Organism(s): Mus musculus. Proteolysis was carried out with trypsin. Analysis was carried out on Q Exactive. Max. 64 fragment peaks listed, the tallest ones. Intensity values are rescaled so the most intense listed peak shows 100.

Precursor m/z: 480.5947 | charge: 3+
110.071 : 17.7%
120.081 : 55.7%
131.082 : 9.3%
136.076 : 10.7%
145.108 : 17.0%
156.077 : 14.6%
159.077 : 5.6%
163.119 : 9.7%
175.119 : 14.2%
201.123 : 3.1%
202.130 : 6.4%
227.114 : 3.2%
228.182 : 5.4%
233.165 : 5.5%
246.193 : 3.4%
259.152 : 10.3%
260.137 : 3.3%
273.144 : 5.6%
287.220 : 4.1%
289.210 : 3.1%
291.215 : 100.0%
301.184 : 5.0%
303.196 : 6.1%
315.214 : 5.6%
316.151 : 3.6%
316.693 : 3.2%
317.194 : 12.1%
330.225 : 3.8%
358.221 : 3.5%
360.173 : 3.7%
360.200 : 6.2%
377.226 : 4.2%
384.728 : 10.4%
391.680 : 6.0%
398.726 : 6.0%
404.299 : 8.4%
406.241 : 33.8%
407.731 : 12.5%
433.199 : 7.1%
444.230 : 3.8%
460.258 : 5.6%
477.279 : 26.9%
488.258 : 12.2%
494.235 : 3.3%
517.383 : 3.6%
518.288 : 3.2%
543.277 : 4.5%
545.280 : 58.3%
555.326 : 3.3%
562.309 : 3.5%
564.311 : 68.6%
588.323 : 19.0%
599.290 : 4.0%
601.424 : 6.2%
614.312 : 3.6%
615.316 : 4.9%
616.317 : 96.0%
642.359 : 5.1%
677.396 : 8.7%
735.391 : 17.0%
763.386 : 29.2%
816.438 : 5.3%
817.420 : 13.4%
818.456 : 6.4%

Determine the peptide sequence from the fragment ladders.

The precursor has m/z 480.5947 and charge 3+, which gives a neutral mass of 1438.762 Da.

Beginning at water plus a proton (19.018), read the y ions from the C-terminus:
y1 291.215: +272.197 = K(+144.10)
y2 406.241: +115.026 = D
y3 477.279: +71.038 = A
y4 564.311: +87.032 = S
y5 677.396: +113.085 = L/I
From the final y ion to the whole peptide (MH+): 762.37 = a gap of unknown composition

We read the b series from the N-terminus, starting from a proton (1.007):
b1 259.152: +258.145 = N with the terminal +144.10
b2 360.200: +101.048 = T
b3 488.258: +128.058 = Q
b4 545.280: +57.022 = G
b5 616.317: +71.037 = A
b6 763.386: +147.069 = F

The spectrum matches [iTRAQ4plex]-NTQGAFISADK[iTRAQ4plex], whose calculated mass is 1438.766 Da. Caveat: nothing in these steps tells L from I.

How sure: 99%
Fragment annotation:
ion	m/z
y1	291.215
y2	406.241
y3	477.279
y4	564.311
y5	677.396
b1	259.152
b2	360.200
b3	488.258
b4	545.280
b5	616.317
b6	763.386
b5-NH3	599.290
a5	588.323
a6	735.391
internal-SA-CO	131.082
internal-SA	159.077
internal-IS	201.123
F immonium	120.081
intact tag	145.108